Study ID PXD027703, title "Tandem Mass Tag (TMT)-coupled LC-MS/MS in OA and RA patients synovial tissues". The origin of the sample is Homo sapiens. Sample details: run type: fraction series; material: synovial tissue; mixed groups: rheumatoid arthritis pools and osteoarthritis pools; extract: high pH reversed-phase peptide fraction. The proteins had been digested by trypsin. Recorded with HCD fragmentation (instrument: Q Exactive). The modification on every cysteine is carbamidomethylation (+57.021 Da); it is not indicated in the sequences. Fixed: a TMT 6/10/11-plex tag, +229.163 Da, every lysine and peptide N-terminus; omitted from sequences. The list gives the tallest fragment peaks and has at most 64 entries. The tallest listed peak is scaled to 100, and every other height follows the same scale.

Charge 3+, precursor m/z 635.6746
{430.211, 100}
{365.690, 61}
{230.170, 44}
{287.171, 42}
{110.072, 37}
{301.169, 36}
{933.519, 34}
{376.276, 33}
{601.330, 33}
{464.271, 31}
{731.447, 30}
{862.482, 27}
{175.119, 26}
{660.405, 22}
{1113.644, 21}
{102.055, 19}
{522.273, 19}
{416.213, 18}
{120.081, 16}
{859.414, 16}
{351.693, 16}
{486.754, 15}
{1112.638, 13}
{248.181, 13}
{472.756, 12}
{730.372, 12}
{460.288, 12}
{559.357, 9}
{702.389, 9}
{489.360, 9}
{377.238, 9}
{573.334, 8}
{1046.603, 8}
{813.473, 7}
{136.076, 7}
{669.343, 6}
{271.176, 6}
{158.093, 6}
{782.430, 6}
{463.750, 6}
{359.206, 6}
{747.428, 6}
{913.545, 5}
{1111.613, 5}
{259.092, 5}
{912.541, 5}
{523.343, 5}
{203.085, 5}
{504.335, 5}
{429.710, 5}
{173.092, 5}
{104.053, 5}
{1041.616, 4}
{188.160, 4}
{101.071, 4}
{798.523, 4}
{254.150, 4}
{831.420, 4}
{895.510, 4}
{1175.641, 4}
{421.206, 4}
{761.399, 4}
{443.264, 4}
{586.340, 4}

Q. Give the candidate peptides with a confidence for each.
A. FSHEEIAMATVTALR (confident, 99%)

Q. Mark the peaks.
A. 175.12: y1; 460.29: y4; 559.36: y5; 660.41: y6; 731.45: y7; 862.48: y8; 933.52: y9; 1046.60: y10; 1175.64: y11; 377.24: b1; 464.27: b2; 601.33: b3; 301.17: b3²⁺; 730.37: b4; 365.69: b4²⁺; 859.41: b5; 430.21: b5²⁺; 486.75: b6²⁺; 522.27: b7²⁺; 158.09: y1-NH3; 271.18: y2-NH3; 443.26: y4-NH3; 421.21: b5-H2O²⁺; 573.33: a3; 831.42: a5; 173.09: AT internal; 203.09: AM internal; 259.09: EE internal; 102.06: imm(E); 104.05: imm(M); 110.07: imm(H); 120.08: imm(F); 230.17: whole tag

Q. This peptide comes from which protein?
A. Fructose-bisphosphate aldolase A (ALDOA, P04075), residues 244 to 258.

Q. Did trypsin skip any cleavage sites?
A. No.